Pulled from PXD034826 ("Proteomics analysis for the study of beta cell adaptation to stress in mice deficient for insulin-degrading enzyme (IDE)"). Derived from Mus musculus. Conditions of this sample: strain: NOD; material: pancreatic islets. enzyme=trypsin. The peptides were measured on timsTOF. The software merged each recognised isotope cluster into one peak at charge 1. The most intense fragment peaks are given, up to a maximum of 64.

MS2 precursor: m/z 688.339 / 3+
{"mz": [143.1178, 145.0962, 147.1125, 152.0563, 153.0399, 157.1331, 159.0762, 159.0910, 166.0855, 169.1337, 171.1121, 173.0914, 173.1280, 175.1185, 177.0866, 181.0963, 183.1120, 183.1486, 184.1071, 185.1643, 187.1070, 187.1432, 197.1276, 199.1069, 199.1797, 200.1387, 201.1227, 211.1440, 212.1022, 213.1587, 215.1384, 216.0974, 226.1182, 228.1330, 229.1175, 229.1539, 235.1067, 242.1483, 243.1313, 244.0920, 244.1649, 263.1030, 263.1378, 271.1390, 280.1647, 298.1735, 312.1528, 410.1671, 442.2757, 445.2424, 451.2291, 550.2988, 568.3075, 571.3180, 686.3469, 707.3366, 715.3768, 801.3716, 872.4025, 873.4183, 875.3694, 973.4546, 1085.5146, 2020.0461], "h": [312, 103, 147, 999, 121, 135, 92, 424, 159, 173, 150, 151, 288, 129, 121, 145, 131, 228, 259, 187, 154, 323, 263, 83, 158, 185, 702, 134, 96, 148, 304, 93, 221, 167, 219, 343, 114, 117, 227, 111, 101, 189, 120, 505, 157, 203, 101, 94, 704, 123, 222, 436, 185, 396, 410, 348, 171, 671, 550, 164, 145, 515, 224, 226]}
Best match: (+57.02)-VNPTVFFDITADDEPLGR - 70%; else something else - 30%
Fragment matches:
- 442.2757: y4
- 801.3716: y7
- 872.4025: y8
- 973.4546: y9
- 271.1390: b2
- 550.2988: b5-H2O
- 686.3469: y6
- 571.3180: y5
- 707.3366: int PTVFFD
- 451.2291: b4-H2O
- 298.1735: int PTV
- 568.3075: b5
- 715.3768: b6
- 280.1647: int PTV-H2O
- 175.1185: y1
- 445.2424: int PTVF
- 410.1671: int FFD